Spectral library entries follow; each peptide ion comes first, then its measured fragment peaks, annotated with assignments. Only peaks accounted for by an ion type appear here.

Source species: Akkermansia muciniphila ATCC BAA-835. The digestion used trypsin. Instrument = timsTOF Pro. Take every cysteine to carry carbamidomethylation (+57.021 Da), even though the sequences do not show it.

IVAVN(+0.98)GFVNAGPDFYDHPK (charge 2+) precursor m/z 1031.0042
2060.996 100 <precursor>
1947.923 2 <y18>
1777.801 5 <y16>
1678.739 4 <y15>
1075.494 4 <y9>
924.926 2 <y17²⁺>
915.491 1 <b9>
806.384 1 <y6>
801.445 2 <b8>
782.859 2 <y14²⁺ M+1>
782.359 1 <y14²⁺>
702.378 2 <b7>
659.306 3 <y5>
496.250 2 <y4>
284.193 2 <b3>
Assignment confidence: high

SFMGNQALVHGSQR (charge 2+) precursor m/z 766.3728
1531.739 100 <precursor>
1297.638 12 <y12>
1166.587 1 <y11>
1109.576 3 <y10>
995.538 2 <y9>
867.477 5 <y8>
832.363 2 <b8-NH3>
796.437 5 <y7>
757.368 2 <precursor-H2O²⁺>
736.305 2 <b7>
719.278 3 <b7-NH3>
708.315 1 <a7>
683.359 7 <y6>
665.261 1 <b6>
584.288 15 <y5>
583.802 4 <y11²⁺>
537.211 2 <b5>
520.184 1 <b5-NH3>
447.228 6 <y4>
235.107 1 <b2>
Assignment confidence: high

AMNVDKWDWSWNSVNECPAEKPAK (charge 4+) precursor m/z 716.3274
2546.190 25 <y21>
2447.130 49 <y20>
1902.880 50 <y16>
1716.783 33 <y15>
1443.678 100 <y13>
1330.633 34 <y22²⁺>
960.427 19 <b8>
900.463 13 <y8>
887.402 74 <y22³⁺>
665.321 70 <y12²⁺>
643.370 16 <y6>
617.267 27 <b10²⁺>
572.275 20 <y10²⁺>
317.130 16 <b3>
315.198 25 <y3>
200.137 17 <y2-H2O>
Assignment confidence: high